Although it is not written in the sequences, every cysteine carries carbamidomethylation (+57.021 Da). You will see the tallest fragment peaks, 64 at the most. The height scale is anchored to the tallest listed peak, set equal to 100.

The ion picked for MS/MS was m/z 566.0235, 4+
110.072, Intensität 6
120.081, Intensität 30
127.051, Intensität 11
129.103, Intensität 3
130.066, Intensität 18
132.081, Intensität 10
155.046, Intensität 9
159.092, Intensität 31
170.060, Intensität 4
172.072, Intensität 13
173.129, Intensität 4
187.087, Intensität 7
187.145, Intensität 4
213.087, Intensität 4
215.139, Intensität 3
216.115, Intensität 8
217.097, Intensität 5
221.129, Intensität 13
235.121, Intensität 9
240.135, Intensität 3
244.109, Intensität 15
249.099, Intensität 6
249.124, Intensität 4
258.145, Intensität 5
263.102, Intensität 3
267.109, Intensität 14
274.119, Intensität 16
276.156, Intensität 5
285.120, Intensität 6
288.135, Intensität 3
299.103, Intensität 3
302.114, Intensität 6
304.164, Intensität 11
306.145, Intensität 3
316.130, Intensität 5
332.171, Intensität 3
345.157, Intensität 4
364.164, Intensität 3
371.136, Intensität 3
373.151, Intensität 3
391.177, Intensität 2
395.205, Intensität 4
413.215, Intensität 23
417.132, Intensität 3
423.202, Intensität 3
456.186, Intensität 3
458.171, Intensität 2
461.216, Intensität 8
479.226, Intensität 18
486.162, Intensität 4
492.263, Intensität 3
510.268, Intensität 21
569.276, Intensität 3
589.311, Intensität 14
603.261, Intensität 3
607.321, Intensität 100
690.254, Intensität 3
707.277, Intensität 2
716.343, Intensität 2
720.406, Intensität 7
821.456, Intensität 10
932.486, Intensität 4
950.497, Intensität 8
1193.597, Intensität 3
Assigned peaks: 607.321 y5, 159.092 imm(W), 120.081 imm(F), 413.215 y3, 510.268 y4, 274.119 internal WS, 244.109 internal GW, 589.311 y5-H2O, 267.109 internal HE, 221.129 internal TF-CO, 172.072 b2, 304.164 y5^2, 821.456 y7, 235.121 internal PH, 155.046 b2-NH3, 216.115 internal GW-CO, 950.497 y8, 461.216 internal PPHE, 720.406 y6, 110.072 imm(H), 249.099 internal HE-H2O, 302.114 b3-NH3, 258.145 y2-H2O, 276.156 y2, 316.130 internal WE, 187.145 internal LT-CO, 932.486 y8-H2O, 395.205 y3-H2O, 249.124 internal TF, 1193.597 y10, 263.102 internal FD, 364.164 internal PHE, 690.254 b6-NH3, 373.151 internal GWE, 332.171 internal PPH, 129.103 y1-H2O, 215.139 internal LT, 288.135 internal WE-CO, 306.145 internal TFG, 391.177 internal FGW, 707.277 b6
Candidate sequences:
1. GNFDWSLTFGWETLPPHEK 0.99
Mods: none | Chemical formula: C107H145N25O30 | Error: +2.6 ppm | Intensity explained: 78% | Bond coverage: 10 of 18 | From protein: Polypeptide N-acetylgalactosaminyltransferase 6 (GALNT6, Q8NCL4) | Protein's organism: Homo sapiens

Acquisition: Sample: Homo sapiens. Proteolysis: trypsin. Precursors were fragmented using HCD.